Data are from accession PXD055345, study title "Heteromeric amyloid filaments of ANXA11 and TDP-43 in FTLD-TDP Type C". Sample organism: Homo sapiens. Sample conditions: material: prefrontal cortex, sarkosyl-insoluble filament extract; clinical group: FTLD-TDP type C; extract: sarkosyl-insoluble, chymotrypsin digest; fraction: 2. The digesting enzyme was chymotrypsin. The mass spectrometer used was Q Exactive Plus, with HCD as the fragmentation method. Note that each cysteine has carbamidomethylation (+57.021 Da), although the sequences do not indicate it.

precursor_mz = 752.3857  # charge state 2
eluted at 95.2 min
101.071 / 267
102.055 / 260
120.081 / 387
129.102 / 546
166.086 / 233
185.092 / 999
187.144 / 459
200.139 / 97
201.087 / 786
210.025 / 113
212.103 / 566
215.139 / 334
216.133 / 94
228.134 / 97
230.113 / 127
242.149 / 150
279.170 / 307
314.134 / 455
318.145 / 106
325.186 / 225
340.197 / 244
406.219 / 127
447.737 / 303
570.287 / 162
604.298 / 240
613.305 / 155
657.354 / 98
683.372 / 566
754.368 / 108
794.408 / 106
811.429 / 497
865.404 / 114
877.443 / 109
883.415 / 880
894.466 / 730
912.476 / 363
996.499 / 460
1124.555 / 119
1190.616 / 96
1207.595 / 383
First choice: (+42.01)-AAEPNKTEIQTLF
Confidence in the match: almost certain, 99%
Monoisotopic mass: 1502.7617 Da
Share of listed intensity explained: 51%
Backbone bonds with an ion: 8 of 12
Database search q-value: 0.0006
Protein match: ADP-ribosylation factor GTPase-activating protein 2 (ARFGAP2, Q8N6H7)
Position in protein: 2-14
Taxon: Homo sapiens
Fragment ions: [(101.071, "Imm-Q"), (102.055, "Imm-E"), (120.081, "Imm-F"), (166.086, "y1"), (185.092, "b2"), (279.170, "y2"), (314.134, "b3"), (340.197, "int. PNK"), (570.287, "int. PNKTE"), (604.298, "b11-H2O^2"), (613.305, "b11^2"), (683.372, "int. PNKTEI"), (754.368, "b7"), (865.404, "b8-H2O"), (883.415, "b8"), (996.499, "b9"), (1124.555, "b10"), (1207.595, "b11-H2O")]